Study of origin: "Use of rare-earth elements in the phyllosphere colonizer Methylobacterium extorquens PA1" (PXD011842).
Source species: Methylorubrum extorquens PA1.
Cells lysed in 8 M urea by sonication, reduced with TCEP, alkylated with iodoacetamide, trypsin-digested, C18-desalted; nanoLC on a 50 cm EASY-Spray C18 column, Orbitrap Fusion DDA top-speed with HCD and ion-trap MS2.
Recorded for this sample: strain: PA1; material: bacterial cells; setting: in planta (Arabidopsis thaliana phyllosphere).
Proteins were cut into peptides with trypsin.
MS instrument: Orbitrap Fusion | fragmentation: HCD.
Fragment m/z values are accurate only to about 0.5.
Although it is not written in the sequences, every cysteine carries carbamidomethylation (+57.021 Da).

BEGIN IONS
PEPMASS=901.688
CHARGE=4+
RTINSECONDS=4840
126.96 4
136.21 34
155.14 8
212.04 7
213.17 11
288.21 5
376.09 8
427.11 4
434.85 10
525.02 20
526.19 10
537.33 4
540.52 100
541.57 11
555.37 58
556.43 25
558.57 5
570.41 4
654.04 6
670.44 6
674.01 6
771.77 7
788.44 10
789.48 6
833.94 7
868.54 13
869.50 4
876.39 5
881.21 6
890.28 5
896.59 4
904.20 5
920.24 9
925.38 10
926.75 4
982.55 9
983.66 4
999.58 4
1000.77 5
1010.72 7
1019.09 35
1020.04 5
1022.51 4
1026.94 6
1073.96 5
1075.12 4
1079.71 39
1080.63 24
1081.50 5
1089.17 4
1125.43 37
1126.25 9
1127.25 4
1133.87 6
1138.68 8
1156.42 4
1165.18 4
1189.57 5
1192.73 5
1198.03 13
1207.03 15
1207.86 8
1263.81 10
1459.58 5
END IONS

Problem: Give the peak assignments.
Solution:
* 288.21 = y2
* 555.37 = y5
* 670.44 = y6
* 868.54 = y8
* 434.85 = y8++
* 925.38 = y9
* 982.55 = y10
* 1079.71 = y11
* 540.52 = y11++
* 1192.73 = y12
* 1189.57 = y23++
* 788.44 = b7
* 999.58 = b9
* 833.94 = b15++
* 1019.09 = b19++
* 1125.43 = b21++
* 1207.03 = b22++
* 537.33 = y5-H2O
* 1198.03 = b22-NH3++ or b22-H2O++
* 136.21 = imm(Y)
* 556.43 = y5 isotope
* 789.48 = b7 isotope
* 869.50 = y8 isotope
* 983.66 = y10 isotope
* 1080.63 = y11 isotope

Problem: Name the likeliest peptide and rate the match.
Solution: {"TPYPVDDPNIDEPRGPGSEPDYLPGGPTDPGIRL": "99%"}